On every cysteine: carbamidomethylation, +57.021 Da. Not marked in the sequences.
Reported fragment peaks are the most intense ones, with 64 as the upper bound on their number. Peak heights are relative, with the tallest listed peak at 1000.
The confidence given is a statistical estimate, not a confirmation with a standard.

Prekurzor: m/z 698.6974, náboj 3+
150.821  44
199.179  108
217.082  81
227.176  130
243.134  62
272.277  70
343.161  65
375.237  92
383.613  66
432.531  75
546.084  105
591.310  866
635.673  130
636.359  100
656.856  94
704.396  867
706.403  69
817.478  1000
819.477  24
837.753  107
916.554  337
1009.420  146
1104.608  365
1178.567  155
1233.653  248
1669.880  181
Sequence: LLEYDNIEGMVLLSELSR, 90%
Molecular formula: C92H152N22O31S
Precursor mass error: -0.5 ppm
Matched intensity: 76%
Protein: Eukaryotic translation initiation factor 2 subunit alpha (SUI2, Q5AAU7)
Position in protein: 36-53
Organism: Candida albicans
Residues whose order the peaks leave open: E3-I7, G9-M10, S14-E15, L16-R18
Fragment assignments: y3 +LSR (375.237); y5 +SE (591.310); y6 +L (704.396); y7 +L (817.478); y8 +V (916.554); y10 +GM (1104.608); y11 +E (1233.653); b2 +LL (227.176); a2 (199.179); internal SE (217.082); internal LE (243.134); internal DNI (343.161)

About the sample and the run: The sample material stems from Candida albicans. Glass-bead lysis, then 12% SDS-PAGE with 8 gel fractions per lane and in-gel tryptic digestion. C18 nanoLC with a 92 min gradient on a Q Exactive, DDA top-10 HCD. Reinjections used exclusion lists of the most abundant peptides. Conditions of this sample: strain: T0; genotype: wild type; material: cells; medium: YPD; time: exponential phase (OD 1.0-1.5). Proteolysis was carried out with trypsin. Instrument | Q Exactive.